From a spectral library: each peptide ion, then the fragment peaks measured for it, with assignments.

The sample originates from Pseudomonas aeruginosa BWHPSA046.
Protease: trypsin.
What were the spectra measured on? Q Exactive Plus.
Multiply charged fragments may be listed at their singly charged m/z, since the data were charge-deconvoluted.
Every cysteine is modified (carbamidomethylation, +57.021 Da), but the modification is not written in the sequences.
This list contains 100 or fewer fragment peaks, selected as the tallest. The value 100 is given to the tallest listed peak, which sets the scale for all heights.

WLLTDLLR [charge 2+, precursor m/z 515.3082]
72.08	4	?
73.03	2	?
75.61	2	?
77.45	2	?
84.08	3	?
86.10	22	Imm-L/I
87.04	4	?
89.06	26	?
92.32	2	?
97.07	4	?
99.04	4	?
101.60	2	?
103.04	7	?
113.06	2	?
115.08	3	?
120.08	4	?
130.07	10	?
132.08	6	?
133.09	20	?
159.09	41	Imm-W
170.06	18	?
175.12	9	y1
177.11	4	?
187.09	4	?
198.13	5	?
200.14	13	?
219.06	4	?
223.72	2	?
227.16	5	?
243.52	2	?
255.15	24	?
272.18	64	a2
283.15	6	?
300.17	18	b2
307.69	4	?
401.29	17	y3
413.26	3	b3
427.71	5	?
468.25	3	?
508.06	3	?
550.34	2	?
617.36	44	y5
730.45	100	y6
843.53	36	y7
995.56	12	?
Confidence: very high, 98%

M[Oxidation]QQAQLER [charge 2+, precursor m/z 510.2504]
72.08	6	?
74.06	77	?
84.04	15	Imm-E-H2O
86.10	12	Imm-L/I
97.83	3	?
101.07	16	Imm-Q
112.09	4	Imm-R-NH3
120.08	6	?
126.95	2	?
129.10	3	?
143.12	6	?
148.58	2	?
158.09	4	y1-NH3
165.07	40	?
169.13	2	?
171.11	3	?
175.12	38	y1
184.07	3	?
195.08	9	?
199.18	2	?
200.10	2	?
201.98	2	?
212.10	11	b2-CH4SO
213.05	2	?
213.09	2	?
224.23	2	?
239.10	6	?
240.10	2	?
241.17	2	?
248.10	2	a2
259.08	7	b2-NH3
266.15	3	?
276.10	21	b2
278.08	6	?
286.15	3	y2-H2O
295.10	4	?
304.16	13	y2
311.14	6	?
312.16	3	?
340.16	5	b3-CH4SO
356.16	2	?
364.19	6	y6-NH3++
403.98	2	?
404.16	13	b3
417.24	21	y3
417.30	2	?
420.22	19	?
421.99	7	?
427.21	2	?
452.72	5	?
460.73	9	?
461.23	9	?
473.25	3	?
475.20	4	b4
492.73	8	?
493.23	8	?
496.61	9	?
500.75	5	?
501.73	5	parent-NH3++
528.28	6	y4-NH3
545.31	23	y4
601.34	21	?
616.34	68	y5
726.37	7	?
727.37	18	y6-NH3
744.40	80	y6
838.40	2	?
839.44	100	?
854.44	7	y7-H2O
855.43	14	y7-NH3
872.46	15	y7
882.44	16	?
882.45	11	?
912.49	42	?
938.47	10	?
955.50	18	?
1017.50	17	?
Confidence: very high, 99%

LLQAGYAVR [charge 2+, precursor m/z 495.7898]
70.03	1	?
70.07	18	?
70.41	3	?
72.08	18	Imm-V
74.06	3	?
75.06	5	?
84.05	9	Imm-Q-NH3
84.08	9	?
86.10	100	Imm-L/I
87.06	3	?
88.04	5	?
101.07	23	Imm-Q
102.06	5	?
105.07	6	?
110.07	9	?
112.09	2	Imm-R-NH3
113.07	2	?
120.08	33	?
127.09	6	?
129.07	3	?
129.10	8	?
130.10	2	?
133.06	3	?
136.08	15	Imm-Y
141.07	3	?
143.12	4	?
147.11	4	?
155.08	2	?
156.08	6	?
157.13	6	?
158.09	3	y1-NH3
169.06	3	?
171.11	3	?
172.11	1	?
173.09	1	?
173.13	3	?
175.12	18	y1
181.06	2	?
183.08	1	?
183.11	7	?
183.15	3	?
186.09	5	?
187.11	2	?
191.12	13	?
197.13	6	?
199.18	25	a2
200.10	2	?
201.12	12	?
216.10	7	?
218.06	2	?
219.11	6	?
219.15	1	?
225.12	2	?
227.18	10	b2
229.12	6	?
233.13	3	?
236.14	1	?
242.15	4	?
244.09	3	?
244.16	1	?
262.15	4	?
274.19	2	y2
303.18	2	?
345.22	7	y3
355.23	2	b3
361.22	4	?
379.21	1	?
384.73	1	?
388.72	3	?
402.25	4	?
443.22	2	?
473.28	2	?
474.30	6	?
484.25	4	?
516.32	3	?
531.29	5	?
565.31	15	y5
572.29	1	?
589.33	7	?
599.35	1	?
636.35	25	y6
644.37	10	?
678.36	3	?
703.34	3	?
704.36	2	?
746.40	16	?
747.38	9	y7-NH3
754.42	8	?
761.38	31	?
764.40	31	y7
766.38	4	?
772.43	6	?
774.37	9	?
776.43	10	?
805.38	2	?
806.38	2	?
843.46	2	?
858.40	3	?
876.41	29	?
973.32	1	?
Confidence: very high, 98%

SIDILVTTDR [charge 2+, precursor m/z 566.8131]
84.05	17	?
84.08	8	?
86.10	100	Imm-L/I
87.06	9	?
91.06	4	?
101.07	9	?
105.07	3	?
110.07	13	?
118.07	3	?
120.08	35	?
127.09	6	?
129.07	2	?
129.10	3	?
130.07	6	?
136.08	33	?
143.12	3	?
146.06	3	?
157.13	6	?
159.09	17	?
159.11	17	?
163.34	3	?
173.13	62	a2
175.12	23	y1
181.13	3	?
185.17	3	?
187.11	16	?
192.06	4	?
199.18	3	IL-CO internal
201.12	36	b2
227.17	3	IL internal
229.12	7	ID internal
243.14	4	?
246.16	4	?
258.16	3	?
306.89	3	?
316.15	36	b3
320.72	4	?
379.72	5	?
401.24	7	a4
403.22	5	?
429.23	6	b4
461.95	3	?
492.25	16	y4
540.29	3	?
543.24	4	?
560.28	3	?
591.31	43	y5
704.40	46	y6
732.37	8	?
817.47	10	y7
932.51	48	y8
Confidence: very high, 99%